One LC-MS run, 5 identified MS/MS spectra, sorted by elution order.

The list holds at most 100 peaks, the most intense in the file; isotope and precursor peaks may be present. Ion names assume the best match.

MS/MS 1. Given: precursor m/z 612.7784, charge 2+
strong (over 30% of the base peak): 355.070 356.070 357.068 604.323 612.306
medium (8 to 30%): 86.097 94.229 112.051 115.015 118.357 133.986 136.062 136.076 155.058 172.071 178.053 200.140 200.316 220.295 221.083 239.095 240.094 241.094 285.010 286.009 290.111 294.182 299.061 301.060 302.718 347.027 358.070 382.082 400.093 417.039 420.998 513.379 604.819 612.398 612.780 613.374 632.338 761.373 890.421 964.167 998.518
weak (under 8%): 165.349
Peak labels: 632.338 y5+, 761.373 y6+, 890.421 y7+, 172.071 b2+, 612.780 p++, 136.076 imm(Y)
Top candidate: GNYEEAKREE (confidence 90%)
Calculated monoisotopic mass: 1223.5418 Da

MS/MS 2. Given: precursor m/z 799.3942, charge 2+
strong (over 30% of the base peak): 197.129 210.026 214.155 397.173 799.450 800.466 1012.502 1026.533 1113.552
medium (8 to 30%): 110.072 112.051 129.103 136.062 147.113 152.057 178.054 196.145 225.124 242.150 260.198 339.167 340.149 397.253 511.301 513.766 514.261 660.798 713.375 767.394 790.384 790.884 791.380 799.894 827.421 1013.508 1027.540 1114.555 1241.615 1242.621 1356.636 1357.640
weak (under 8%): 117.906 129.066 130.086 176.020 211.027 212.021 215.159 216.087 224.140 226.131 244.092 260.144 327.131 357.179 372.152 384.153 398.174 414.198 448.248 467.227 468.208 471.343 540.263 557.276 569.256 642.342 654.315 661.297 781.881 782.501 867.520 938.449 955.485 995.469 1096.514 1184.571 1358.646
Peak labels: 147.113 y1+, 260.198 y2+, 397.253 y3+, 511.301 y4+, 642.342 y5+, 713.375 y6+, 827.421 y7+, 955.485 y8+, 1012.502 y9+, 1113.552 y10+, 557.276 y10++, 1184.571 y11+, 1241.615 y12+, 1356.636 y13+, 242.150 b2+, 357.179 b3+, 414.198 b4+, 129.103 y1-H2O+, 130.086 y1-NH3+, 995.469 y9-NH3+, 1096.514 y10-NH3+, 224.140 b2-H2O+, 225.124 b2-NH3+, 339.167 b3-H2O+, 340.149 b3-NH3+, 397.173 b4-NH3+, 467.227 b5-H2O+, 468.208 b5-NH3+, 569.256 b6-NH3+, 938.449 b10-H2O+, 660.798 b13-H2O++, 214.155 a2+, 790.384 p-H2O++, 790.884 p-NH3++, 129.066 int(GA), 244.092 int(DGA), 110.072 imm(H), 215.159 a2+ M+1, 398.174 b4-NH3+ M+1, 661.297 b13-H2O++ M+1, 791.380 p-NH3++ M+1, 1013.508 y9+ M+1, 1114.555 y10+ M+1, 1242.621 y12+ M+1, 1357.640 y13+ M+1, 1358.646 y13+ M+2
Top candidate: QIDGATGQNAMNHIK (confidence 99%)
Calculated monoisotopic mass: 1596.7678 Da

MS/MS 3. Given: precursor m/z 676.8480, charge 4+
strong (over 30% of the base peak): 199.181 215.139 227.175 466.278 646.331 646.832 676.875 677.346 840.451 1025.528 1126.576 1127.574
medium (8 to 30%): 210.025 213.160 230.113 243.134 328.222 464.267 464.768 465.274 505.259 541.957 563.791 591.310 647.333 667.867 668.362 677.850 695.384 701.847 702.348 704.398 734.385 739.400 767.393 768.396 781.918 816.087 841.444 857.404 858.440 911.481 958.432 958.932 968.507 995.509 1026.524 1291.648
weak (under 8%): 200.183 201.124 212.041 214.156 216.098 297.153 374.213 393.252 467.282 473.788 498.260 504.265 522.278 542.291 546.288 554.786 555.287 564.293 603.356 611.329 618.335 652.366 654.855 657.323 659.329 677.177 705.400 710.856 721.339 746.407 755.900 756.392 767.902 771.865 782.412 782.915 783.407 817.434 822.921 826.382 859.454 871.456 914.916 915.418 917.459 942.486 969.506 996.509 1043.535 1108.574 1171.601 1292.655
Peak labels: 466.278 y4+, 695.384 y6+, 858.440 y7+, 995.509 y8+, 498.260 y8++, 1291.648 y11+, 646.331 y11++, 710.856 y12++, 767.393 y13++, 917.459 y16++, 243.134 b2+, 871.456 b8+, 942.486 b9+, 1043.535 b10+, 522.278 b10++, 1171.601 b11+, 755.900 b14++, 840.451 y7-H2O+, 701.847 y12-H2O++, 822.921 y14-NH3++, 1025.528 b10-H2O+, 215.139 a2+, 297.153 int(PAQ), 467.282 y4+ M+1, 646.832 y11++ M+1, 647.333 y11++ M+2, 702.348 y12-H2O++ M+1, 767.902 y13++ M+1, 768.396 y13++ M+2, 996.509 y8+ M+1, 1026.524 b10-H2O+ M+1, 1292.655 y11+ M+1
Top candidate: LEQGDKVTATQIEPAQHYTQPPPR (confidence 99%)
Calculated monoisotopic mass: 2703.3616 Da

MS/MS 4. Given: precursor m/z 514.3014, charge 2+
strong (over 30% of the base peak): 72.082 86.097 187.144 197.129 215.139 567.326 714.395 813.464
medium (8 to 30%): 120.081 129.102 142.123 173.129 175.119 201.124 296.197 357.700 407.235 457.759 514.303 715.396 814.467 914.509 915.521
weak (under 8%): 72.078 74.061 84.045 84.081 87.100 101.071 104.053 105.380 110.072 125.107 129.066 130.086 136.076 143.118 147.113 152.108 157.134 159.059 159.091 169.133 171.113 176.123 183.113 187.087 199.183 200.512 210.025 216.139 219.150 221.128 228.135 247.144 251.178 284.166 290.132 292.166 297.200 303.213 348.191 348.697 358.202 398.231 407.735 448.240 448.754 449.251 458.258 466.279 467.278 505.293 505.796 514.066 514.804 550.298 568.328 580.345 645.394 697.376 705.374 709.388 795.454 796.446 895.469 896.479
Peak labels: 175.119 y1+, 303.213 y2+, 466.279 y3+, 567.326 y4+, 284.166 y4++, 714.395 y5+, 357.700 y5++, 813.464 y6+, 407.235 y6++, 914.509 y7+, 457.759 y7++, 215.139 b2+, 449.251 y3-NH3+, 550.298 y4-NH3+, 348.697 y5-H2O++, 795.454 y6-H2O+, 398.231 y6-H2O++, 448.754 y7-H2O++, 197.129 b2-H2O+, 296.197 b3-H2O+, 187.144 a2+, 505.293 p-H2O++, 514.303 p++, 173.129 int(TV-CO), 183.113 int(TV-H2O), 201.124 int(TV), 219.150 int(VF-CO), 247.144 int(VF), 292.166 int(YK), 348.191 int(TVF), 72.082 imm(V), 74.061 imm(T), 84.081 imm(K-NH3), 86.097 imm(L/I), 120.081 imm(F), 136.076 imm(Y), 87.100 imm(L/I) M+1, 176.123 y1+ M+1, 297.200 b3-H2O+ M+1, 358.202 y5++ M+1, 407.735 y6++ M+1, 458.258 y7++ M+1, 467.278 y3+ M+1, 505.796 p-H2O++ M+1, 514.804 p++ M+1, 568.328 y4+ M+1, 715.396 y5+ M+1, 814.467 y6+ M+1, 915.521 y7+ M+1
Top candidate: ITVFTYKR (confidence 99%)
Calculated monoisotopic mass: 1026.5862 Da

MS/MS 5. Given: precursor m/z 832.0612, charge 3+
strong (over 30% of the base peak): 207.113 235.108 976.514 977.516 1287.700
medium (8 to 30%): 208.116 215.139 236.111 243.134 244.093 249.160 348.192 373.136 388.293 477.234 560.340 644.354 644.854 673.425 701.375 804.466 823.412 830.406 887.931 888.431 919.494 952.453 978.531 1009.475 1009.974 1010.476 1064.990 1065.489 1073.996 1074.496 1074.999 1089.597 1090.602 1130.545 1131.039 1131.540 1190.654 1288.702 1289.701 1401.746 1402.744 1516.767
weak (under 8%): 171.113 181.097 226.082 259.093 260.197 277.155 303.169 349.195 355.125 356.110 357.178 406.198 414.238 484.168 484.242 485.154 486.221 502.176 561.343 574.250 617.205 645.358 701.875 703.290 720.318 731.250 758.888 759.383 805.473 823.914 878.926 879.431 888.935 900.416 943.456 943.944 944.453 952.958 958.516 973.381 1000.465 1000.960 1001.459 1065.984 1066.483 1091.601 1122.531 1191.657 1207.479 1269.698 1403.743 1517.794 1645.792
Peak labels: 260.197 y2+, 388.293 y3+, 560.340 y5+, 673.425 y6+, 804.466 y7+, 919.494 y8+, 976.514 y9+, 1089.597 y10+, 1190.654 y11+, 1287.700 y12+, 644.354 y12++, 1401.746 y13+, 701.375 y13++, 1516.767 y14+, 758.888 y14++, 823.412 y15++, 887.931 y16++, 952.453 y17++, 1009.475 y18++, 1073.996 y19++, 1130.545 y20++, 235.108 b2+, 348.192 b3+, 477.234 b4+, 720.318 b6+, 1207.479 b10+, 1269.698 y12-H2O+, 878.926 y16-H2O++, 943.456 y17-H2O++, 943.944 y17-NH3++, 1000.465 y18-H2O++, 1000.960 y18-NH3++, 1064.990 y19-H2O++, 1065.489 y19-NH3++, 574.250 b5-NH3+, 703.290 b6-NH3+, 207.113 a2+, 171.113 int(IG), 215.139 int(TI), 226.082 int(EN-H2O), 243.134 int(LE), 244.093 int(EN), 249.160 int(YL-CO), 259.093 int(EE), 277.155 int(YL), 355.125 int(ENE-H2O), 357.178 int(LEN), 373.136 int(ENE), 406.198 int(YLE), 414.238 int(IGDK), 484.242 int(PTIGD), 486.221 int(LENE), 502.176 int(ENEE), 208.116 a2+ M+1, 236.111 b2+ M+1, 349.195 b3+ M+1, 561.343 y5+ M+1, 644.854 y12++ M+1, 645.358 y12++ M+2, 701.875 y13++ M+1, 805.473 y7+ M+1, 823.914 y15++ M+1, 879.431 y16-H2O++ M+1, 888.431 y16++ M+1, 888.935 y16++ M+2, 944.453 y17-NH3++ M+1, 952.958 y17++ M+1, 977.516 y9+ M+1, 1001.459 y18-NH3++ M+1, 1009.974 y18++ M+1, 1010.476 y18++ M+2, 1065.984 y19-NH3++ M+1, 1066.483 y19-NH3++ M+2, 1074.496 y19++ M+1, 1074.999 y19++ M+2, 1090.602 y10+ M+1, 1091.601 y10+ M+2, 1131.039 y20++ M+1, 1131.540 y20++ M+2, 1191.657 y11+ M+1, 1288.702 y12+ M+1, 1289.701 y12+ M+2, 1402.744 y13+ M+1, 1403.743 y13+ M+2
Top candidate: AYLENEEEDNPTIGDMIGDKLK (confidence 99%)
Calculated monoisotopic mass: 2493.1581 Da

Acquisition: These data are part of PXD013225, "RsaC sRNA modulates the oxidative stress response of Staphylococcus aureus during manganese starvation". The sample material stems from Staphylococcus aureus. Recorded for this sample: material: cytoplasmic proteins; method: label-free nanoLC-MS/MS. Enzyme: trypsin.